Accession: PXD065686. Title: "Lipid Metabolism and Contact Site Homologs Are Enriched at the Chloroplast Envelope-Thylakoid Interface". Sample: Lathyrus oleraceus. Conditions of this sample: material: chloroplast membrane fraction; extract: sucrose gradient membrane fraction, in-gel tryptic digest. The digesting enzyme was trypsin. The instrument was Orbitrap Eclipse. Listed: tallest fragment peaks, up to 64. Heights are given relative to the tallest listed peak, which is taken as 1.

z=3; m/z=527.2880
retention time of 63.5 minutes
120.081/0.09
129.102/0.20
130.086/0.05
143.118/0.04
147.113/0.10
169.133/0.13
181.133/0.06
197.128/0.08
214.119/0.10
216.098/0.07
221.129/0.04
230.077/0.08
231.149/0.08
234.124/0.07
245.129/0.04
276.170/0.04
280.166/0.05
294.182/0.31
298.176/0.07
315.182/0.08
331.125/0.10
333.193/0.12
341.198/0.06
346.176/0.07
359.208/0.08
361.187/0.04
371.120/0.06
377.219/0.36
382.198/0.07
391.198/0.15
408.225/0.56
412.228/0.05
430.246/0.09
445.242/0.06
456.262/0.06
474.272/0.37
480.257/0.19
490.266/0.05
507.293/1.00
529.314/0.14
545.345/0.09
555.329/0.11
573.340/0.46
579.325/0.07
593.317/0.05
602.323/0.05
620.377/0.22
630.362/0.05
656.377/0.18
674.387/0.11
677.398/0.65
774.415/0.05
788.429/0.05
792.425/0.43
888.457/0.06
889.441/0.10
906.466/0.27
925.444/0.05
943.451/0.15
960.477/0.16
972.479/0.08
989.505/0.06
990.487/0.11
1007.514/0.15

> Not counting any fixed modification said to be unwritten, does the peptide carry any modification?
No, none to report.

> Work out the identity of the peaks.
{"F immonium": 120.08, "y1-H2O": 129.10, "y1-NH3": 130.09, "y1": 147.11, "internal PV-CO": 169.13, "internal PV": 197.13, "internal VN": 214.12, "internal TN": 216.10, "internal ND": 230.08, "internal FP": 245.13, "y2-H2O": 276.17, "internal PVT-H2O": 280.17, "y2": 294.18, "internal PVT": 298.18, "internal TND": 331.13, "internal TFP": 346.18, "b3-H2O": 359.21, "internal VNF": 361.19, "b3": 377.22, "y3-NH3": 391.20, "y3": 408.23, "internal TFPV": 445.24, "b4-H2O": 456.26, "b4": 474.27, "y4-NH3": 490.27, "y4": 507.29, "a5": 545.35, "b5-H2O": 555.33, "b5": 573.34, "y11-H2O^2": 593.32, "y11^2": 602.32, "y5": 620.38, "b6-H2O": 656.38, "b6": 674.39, "y6": 677.40, "y7-H2O": 774.42, "b7": 788.43, "y7": 792.43, "y8-H2O": 888.46, "y8-NH3": 889.44, "y8": 906.47, "b9-NH3": 943.45, "b9": 960.48, "y9-H2O": 989.51, "y9-NH3": 990.49, "y9": 1007.51}

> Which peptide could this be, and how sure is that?
1) KTFPVTNDGLVNFK | firm, 99%

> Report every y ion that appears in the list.
y1, y2, y3, y4, y5, y6, y7, y8, y9 and y11.

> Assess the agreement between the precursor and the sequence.
The deviation from the calculated m/z of 527.2875 is +1.0 ppm.

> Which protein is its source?
Outer envelope pore protein 21, chloroplastic (OEP21, Q9SM57, Pisum sativum), residues 91 to 104.

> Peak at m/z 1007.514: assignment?
Ion y9 is the peak at m/z 1007.514: the last 9 residues (TNDGLVNFK), charge 1+.